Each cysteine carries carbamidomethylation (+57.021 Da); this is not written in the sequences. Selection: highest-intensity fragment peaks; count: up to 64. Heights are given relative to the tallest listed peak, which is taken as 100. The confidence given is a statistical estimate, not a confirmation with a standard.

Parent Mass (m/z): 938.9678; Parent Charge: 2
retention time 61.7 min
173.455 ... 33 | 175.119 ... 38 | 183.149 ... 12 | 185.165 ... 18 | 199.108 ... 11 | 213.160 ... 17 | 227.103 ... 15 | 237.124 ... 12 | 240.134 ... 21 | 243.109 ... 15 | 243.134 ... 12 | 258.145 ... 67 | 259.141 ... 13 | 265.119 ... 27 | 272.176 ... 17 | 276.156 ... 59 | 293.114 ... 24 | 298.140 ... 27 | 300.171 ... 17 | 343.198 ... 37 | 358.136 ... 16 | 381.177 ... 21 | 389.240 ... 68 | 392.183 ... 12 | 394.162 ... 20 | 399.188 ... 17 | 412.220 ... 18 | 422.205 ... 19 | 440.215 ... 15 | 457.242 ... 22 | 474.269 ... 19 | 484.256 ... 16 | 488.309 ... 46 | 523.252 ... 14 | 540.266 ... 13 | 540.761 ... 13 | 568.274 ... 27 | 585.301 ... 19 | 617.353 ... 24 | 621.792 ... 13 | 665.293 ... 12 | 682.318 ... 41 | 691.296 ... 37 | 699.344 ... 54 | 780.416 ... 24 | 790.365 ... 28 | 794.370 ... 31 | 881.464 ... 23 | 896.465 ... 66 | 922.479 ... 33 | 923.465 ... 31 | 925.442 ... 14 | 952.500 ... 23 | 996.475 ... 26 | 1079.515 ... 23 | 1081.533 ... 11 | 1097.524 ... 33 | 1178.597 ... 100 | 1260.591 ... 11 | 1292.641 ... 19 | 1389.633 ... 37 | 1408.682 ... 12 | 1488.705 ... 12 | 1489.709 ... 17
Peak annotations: 276.156 = y2+ +EK; 389.240 = y3+ +L; 488.309 = y4+ +V; 617.353 = y5+ +E; 780.416 = y6+ +Y; 881.464 = y7+ +T; 952.500 = y8+ +A; 1178.597 = y10+ +PE; 1292.641 = y11+ +N; 343.198 = b3+ +KVD; 457.242 = b4+ +N; 585.301 = b5+ +Q; 699.344 = b6+ +N; 925.442 = b8+ +PE; 996.475 = b9+ +A; 1097.524 = b10+ +T; 1260.591 = b11+ +Y; 1389.633 = b12+ +E; 1488.705 = b13+ +V; 258.145 = y2-H2O+; 440.215 = b4-NH3+; 568.274 = b5-NH3+; 682.318 = b6-NH3+; 1079.515 = b10-H2O+; 540.266 = b10-H2O++; 621.792 = b11-H2O++; 185.165 = internal VL-CO; 199.108 = internal PE-CO; 213.160 = internal VL; 227.103 = internal PE; 237.124 = internal TY-CO; 243.109 = internal NQ; 243.134 = internal LE; 265.119 = internal TY; 293.114 = internal YE; 298.140 = internal PEA; 358.136 = internal DNQ; 392.183 = internal YEV; 394.162 = internal TYE; 399.188 = internal PEAT; 691.296 = internal PEATYE; 1489.709 = b13+ 13C
Candidate: KVDNQNPEATYEVLEK
Probability correct: 0.99
Close rivals: none close
Elemental formula: C81H129N21O30 | Calculated monoisotopic mass: 1875.9214 Da | Error: -0.2 ppm | Bonds covered: 11 of 15 | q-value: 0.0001 | Taxon: Fusobacterium nucleatum | Observed mass: 1875.921 Da | Order not fixed by the main ion series: K1-D3, P7-E8, E15-K16

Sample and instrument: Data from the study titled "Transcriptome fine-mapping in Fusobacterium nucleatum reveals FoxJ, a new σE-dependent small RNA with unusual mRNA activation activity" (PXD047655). The biological material was derived from Fusobacterium nucleatum subsp. nucleatum ATCC 23726. Recorded for this sample: strain: ATCC 23726; material: cells; genome: NZ_CP028109.1. Digestion was done with trypsin. For these measurements the instrument was Orbitrap Fusion and fragmentation was done by HCD.